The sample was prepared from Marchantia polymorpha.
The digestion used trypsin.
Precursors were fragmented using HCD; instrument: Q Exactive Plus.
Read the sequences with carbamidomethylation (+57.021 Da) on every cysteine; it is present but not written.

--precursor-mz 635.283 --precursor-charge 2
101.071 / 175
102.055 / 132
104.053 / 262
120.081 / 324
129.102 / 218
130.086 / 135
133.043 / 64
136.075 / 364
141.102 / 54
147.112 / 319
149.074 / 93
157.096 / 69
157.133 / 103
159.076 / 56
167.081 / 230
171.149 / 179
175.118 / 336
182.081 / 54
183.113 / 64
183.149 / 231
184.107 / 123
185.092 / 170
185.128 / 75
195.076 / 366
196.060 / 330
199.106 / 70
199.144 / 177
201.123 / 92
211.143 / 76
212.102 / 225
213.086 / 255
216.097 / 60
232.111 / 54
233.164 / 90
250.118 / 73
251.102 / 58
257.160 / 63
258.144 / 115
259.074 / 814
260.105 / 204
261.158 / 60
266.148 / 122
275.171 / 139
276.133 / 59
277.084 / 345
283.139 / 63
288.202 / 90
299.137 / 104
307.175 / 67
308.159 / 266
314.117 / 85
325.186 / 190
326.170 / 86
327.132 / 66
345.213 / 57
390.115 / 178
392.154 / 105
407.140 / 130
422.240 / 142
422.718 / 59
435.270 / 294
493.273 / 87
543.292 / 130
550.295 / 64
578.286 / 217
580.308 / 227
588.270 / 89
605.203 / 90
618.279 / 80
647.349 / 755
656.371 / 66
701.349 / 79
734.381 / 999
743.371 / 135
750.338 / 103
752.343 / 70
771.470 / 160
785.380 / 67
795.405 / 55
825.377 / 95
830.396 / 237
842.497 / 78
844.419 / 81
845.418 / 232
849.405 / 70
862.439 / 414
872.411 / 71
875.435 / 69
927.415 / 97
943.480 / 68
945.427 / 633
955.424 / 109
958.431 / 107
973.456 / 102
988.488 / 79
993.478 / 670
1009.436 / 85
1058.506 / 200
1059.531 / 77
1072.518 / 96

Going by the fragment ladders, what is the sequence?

The uncharged mass of the precursor at m/z 635.283 (2+) is 1268.551 Da.

The y ladder begins at 19.018 (water plus a proton) and is read from the C-terminus:
y1 175.118: +156.100 = R
y2 288.202: +113.084 = L/I
y3 435.270: +147.068 = F
y4 550.295: +115.025 = D
y5 647.349: +97.054 = P
y6 734.381: +87.032 = S
y7 862.439: +128.058 = Q
y8 993.478: +131.039 = M
Intact peptide (MH+) less the final y ion: 276.08 = a gap that fits E + M(+15.99) (order open)

Reading, N- to C-terminus: [276.08]MQSPDFLR (unresolved stretches are given as masses). L = Leu or Ile.

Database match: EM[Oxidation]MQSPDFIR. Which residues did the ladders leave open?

The gap of 276.08 is EM[Oxidation], calculated 276.078.
Total: 1268.553 Da calculated, 1268.551 Da from the precursor.

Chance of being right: 99%
Explained peaks: 734.381 y6; 259.074 b2-H2O; 647.349 y5; 993.478 y8; 862.439 y7; 277.084 b2; 175.118 y1; 120.081 imm. F; 435.270 y3; 104.053 imm. M; 213.086 b2-CH4SO; 845.418 y7-NH3; 390.115 b3-H2O; 101.071 imm. Q; 102.055 a1; 407.140 int M[Oxidation]MQ; 605.203 b5-H2O; 288.202 y2; 550.295 y4; 422.718 y7-H2O 2+
Probably mixed in: NPIDSYSAFQK, charge 2, m/z 635.31; its peaks: 147.112 y1; 212.102 b2; 275.171 y2; 325.186 b3; 422.240 y3; 493.273 y4; 580.308 y5; 743.371 y6; 830.396 y7; 945.427 y8; 1058.506 y9